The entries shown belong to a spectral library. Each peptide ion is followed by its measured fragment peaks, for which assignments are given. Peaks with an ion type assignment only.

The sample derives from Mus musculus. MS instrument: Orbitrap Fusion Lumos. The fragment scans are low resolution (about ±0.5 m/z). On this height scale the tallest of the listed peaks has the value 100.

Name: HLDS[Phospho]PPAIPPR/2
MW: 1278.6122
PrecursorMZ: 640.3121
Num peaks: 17
175.2 69 y1
223.1 96 a2
251.2 74 b2
254.1 23 y2-H2O
272.1 46 y2
348.2 47 b3-H2O
366.2 33 b3
369.3 81 y3
370.2 25 y3 M+1
409.1 26 y8-H3PO4^2+
435.3 59 b4-H3PO4
482.4 23 y4
591.2 32 precursor-H3PO4^2+
747.6 100 y7
748.5 55 y7 M+1
816.4 25 y8-H3PO4
1044.7 27 y10-H3PO4
Posterior probability: 99%

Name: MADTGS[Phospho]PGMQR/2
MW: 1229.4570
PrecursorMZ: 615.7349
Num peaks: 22
175.2 100 y1 or a2
203.1 31 b2
286.2 8 y2-NH3
303.2 11 y2
318.1 20 b3
329.3 15 y6-H3PO4^2+
357.9 19 y7-H3PO4^2+
434.3 8 y3
491.3 13 y4
588.4 96 y5
589.3 25 y5 M+1
657.4 15 y6-H3PO4
714.4 54 y7-H3PO4
715.4 16 y7-H3PO4 M+1
812.3 9 y7
815.4 46 y8-H3PO4
816.4 19 y8-H3PO4 M+1
913.5 10 y8
930.5 58 y9-H3PO4
931.5 26 y9-H3PO4 M+1
1001.6 29 y10-H3PO4
1002.5 15 y10-H3PO4 M+1
Posterior probability: 99%

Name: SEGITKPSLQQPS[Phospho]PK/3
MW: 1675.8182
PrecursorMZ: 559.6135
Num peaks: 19
129.1 100 y1-H2O
189.1 99 a2
217.1 57 b2
226.2 12 y2-H2O
244.1 23 y2
274.1 27 b3
359.2 12 a4
410.3 51 y4-H3PO4
411.2 17 y3
482.4 27 y9-H3PO4^2+
508.3 27 y4
521.2 10 b10^2+
531.5 13 y9^2+
546.6 18 y10-H3PO4^2+
681.9 10 y13-H3PO4^2+
730.8 11 y13^2+
800.5 10 b8
1061.6 48 y9
1062.6 26 y9 M+1
Posterior probability: 99%